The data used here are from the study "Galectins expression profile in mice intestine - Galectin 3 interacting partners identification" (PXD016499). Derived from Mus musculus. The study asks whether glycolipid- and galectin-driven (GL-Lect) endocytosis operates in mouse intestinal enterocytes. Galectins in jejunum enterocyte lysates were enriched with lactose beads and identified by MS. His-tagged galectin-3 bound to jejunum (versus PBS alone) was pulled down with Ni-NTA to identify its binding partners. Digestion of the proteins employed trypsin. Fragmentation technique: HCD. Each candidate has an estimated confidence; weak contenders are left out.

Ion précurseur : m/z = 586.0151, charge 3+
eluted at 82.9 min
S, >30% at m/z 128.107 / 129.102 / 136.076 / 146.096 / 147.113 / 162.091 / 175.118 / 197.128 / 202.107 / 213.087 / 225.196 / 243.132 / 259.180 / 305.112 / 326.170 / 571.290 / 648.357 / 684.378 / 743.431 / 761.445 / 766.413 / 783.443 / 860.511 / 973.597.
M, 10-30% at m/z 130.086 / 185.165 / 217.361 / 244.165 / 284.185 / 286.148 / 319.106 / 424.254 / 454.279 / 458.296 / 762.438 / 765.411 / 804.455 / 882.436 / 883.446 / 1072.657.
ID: [+26.0157]-LLGNM[+15.9949]IVIVLGHHLGK (0.90)
Mass error: +0.3 ppm; Bonds covered: 9 of 15; Observed mass: 1755.023 Da
Identified fragments: 129.102 (y1-H2O), 130.086 (y1-NH3), 147.113 (y1), 225.196 (a2), 319.106 (int GNM[+15.9949]), 424.254 (b4), 454.279 (y4), 571.290 (b5), 648.357 (y6), 684.378 (b6), 761.445 (y7), 766.413 (b7-NH3), 783.443 (b7), 860.511 (y8), 973.597 (y9), 1072.657 (y10)